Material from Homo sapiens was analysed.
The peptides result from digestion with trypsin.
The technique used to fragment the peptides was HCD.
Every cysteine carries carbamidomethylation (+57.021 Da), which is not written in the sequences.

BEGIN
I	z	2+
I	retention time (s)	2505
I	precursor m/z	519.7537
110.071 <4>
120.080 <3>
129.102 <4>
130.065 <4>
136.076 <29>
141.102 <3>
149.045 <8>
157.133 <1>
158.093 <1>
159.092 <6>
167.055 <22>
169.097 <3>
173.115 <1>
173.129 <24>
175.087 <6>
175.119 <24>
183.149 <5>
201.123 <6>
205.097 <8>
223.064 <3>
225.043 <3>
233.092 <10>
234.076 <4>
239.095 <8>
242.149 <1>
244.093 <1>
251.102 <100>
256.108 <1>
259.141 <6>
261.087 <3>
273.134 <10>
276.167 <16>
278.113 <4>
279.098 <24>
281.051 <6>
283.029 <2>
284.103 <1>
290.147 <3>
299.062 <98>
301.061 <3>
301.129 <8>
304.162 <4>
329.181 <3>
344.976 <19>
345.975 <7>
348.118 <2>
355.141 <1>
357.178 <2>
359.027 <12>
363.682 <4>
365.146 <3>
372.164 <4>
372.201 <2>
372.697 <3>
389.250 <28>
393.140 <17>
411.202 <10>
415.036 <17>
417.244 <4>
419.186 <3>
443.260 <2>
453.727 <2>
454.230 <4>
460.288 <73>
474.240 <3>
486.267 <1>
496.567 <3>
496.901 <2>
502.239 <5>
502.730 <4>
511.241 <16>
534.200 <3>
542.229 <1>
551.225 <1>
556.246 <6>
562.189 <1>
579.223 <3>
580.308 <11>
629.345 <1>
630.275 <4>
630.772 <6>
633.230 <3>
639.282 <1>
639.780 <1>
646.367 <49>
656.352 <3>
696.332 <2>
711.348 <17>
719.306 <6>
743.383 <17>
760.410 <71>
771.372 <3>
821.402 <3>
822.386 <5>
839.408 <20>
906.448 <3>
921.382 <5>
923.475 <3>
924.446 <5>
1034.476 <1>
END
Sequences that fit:
1) N(deam)YNWAITR, 99%
Mods: deamidation on N1
Formula: C47H67N13O14
Intensity explained: 53%
Backbone bonds with an ion: 7 of 7
Protein: Small ribosomal subunit protein mS26 (MRPS26, Q9BYN8)
Protein positions: 186-193
Ion assignments:
mz,ion
136.076,imm(Y)
158.093,y1-NH3
159.092,imm(W)
175.119,y1
251.102,a2
259.141,y2-NH3
261.087,b2-H2O
273.134,int. NW-CO
276.167,y2
278.113,int. YN
279.098,b2
301.129,int. NW
365.146,a3
372.164,int. NWA
389.250,y3
393.140,b3
443.260,y4-NH3
453.727,y7-NH3²⁺
460.288,y4
511.241,prec-NH3²⁺
551.225,a4
562.189,b4-NH3
579.223,b4
629.345,y5-NH3
633.230,b5-NH3
646.367,y5
743.383,y6-NH3
760.410,y6
906.448,y7-NH3
923.475,y7